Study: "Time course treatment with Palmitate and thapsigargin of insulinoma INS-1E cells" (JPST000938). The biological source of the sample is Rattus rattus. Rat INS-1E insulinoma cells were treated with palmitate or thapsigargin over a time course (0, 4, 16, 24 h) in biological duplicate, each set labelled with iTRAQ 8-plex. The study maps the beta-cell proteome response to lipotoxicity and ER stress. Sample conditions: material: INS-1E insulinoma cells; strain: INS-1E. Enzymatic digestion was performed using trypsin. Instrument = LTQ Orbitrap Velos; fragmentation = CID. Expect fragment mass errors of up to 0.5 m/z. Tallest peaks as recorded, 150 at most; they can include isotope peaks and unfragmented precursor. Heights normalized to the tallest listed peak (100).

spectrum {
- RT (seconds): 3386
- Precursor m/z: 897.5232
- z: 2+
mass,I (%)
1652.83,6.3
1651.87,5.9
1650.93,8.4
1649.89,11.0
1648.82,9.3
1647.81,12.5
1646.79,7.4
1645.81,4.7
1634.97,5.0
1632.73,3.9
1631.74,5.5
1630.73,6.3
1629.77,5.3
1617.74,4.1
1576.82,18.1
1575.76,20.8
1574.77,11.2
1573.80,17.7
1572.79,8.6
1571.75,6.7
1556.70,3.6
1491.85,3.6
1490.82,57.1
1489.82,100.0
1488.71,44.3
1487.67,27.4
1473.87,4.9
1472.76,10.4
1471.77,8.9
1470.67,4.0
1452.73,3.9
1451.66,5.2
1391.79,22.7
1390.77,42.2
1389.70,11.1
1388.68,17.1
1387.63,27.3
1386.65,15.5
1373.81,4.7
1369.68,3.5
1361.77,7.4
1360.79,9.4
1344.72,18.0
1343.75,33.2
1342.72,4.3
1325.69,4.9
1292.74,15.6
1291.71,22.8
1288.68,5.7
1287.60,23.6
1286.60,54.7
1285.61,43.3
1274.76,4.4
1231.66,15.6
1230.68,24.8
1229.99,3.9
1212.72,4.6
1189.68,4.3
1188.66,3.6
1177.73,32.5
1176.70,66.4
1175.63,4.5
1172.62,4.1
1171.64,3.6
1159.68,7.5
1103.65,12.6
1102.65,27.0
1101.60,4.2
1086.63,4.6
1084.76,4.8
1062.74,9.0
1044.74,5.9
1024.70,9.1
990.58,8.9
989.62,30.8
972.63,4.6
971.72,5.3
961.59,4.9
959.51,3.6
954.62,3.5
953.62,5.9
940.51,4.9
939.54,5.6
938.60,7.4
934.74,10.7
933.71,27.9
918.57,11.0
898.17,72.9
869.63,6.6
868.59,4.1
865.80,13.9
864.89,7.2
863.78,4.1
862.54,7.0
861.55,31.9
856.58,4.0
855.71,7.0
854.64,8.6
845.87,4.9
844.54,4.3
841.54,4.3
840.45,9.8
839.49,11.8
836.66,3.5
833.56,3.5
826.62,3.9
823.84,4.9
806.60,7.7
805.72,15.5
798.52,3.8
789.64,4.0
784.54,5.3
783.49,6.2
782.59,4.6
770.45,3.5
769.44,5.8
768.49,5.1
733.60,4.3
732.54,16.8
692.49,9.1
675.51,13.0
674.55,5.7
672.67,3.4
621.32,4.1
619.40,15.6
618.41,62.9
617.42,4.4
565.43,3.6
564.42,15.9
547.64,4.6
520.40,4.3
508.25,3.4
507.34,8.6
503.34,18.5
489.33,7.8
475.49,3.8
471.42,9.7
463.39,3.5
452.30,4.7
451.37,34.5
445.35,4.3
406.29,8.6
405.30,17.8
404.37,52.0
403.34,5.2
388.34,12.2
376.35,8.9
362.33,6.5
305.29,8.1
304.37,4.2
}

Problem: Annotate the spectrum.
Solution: 451.37: y1 +K[iTRAQ8plex], 564.42: y2 +L, 692.49: y3 +Q, 805.72: y4 +L, 933.71: y6 +GA, 1062.74: y7 +E, 1176.70: y8 +N, 1291.71: y9 +D, 1390.77: y10 +V, 404.37: b1 +[iTRAQ8plex]-V, 503.34: b2 +V, 618.41: b3 +D, 732.54: b4 +N, 861.55: b5 +E, 918.57: b6 +G, 989.62: b7 +A, 1102.65: b8 +L, 1230.68: b9 +Q, 1343.75: b10 +L, 674.55: y3-18, 675.51: y3-17, 1044.74: y7-18, 1159.68: y8-17, 1274.76: y9-17, 1373.81: y10-17, 844.54: b5-17, 1212.72: b9-18, 1325.69: b10-18, 376.35: a1, 961.59: a7, 405.30: b1 13C, 452.30: y1 13C, 565.43: y2 13C, 619.40: b3 13C, 733.60: b4 13C, 806.60: y4 13C, 862.54: b5 13C, 934.74: y6 13C, 990.58: b7 13C, 1103.65: b8 13C, 1177.73: y8 13C, 1231.66: b9 13C, 1292.74: y9 13C, 1344.72: b10 13C, 1391.79: y10 13C

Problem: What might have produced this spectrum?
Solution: [iTRAQ8plex]-VVDNEGALQLK[iTRAQ8plex] (90%)

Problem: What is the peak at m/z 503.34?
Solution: m/z 503.34 is identified as b2, representing the first 2 residues (VV), charge 1+.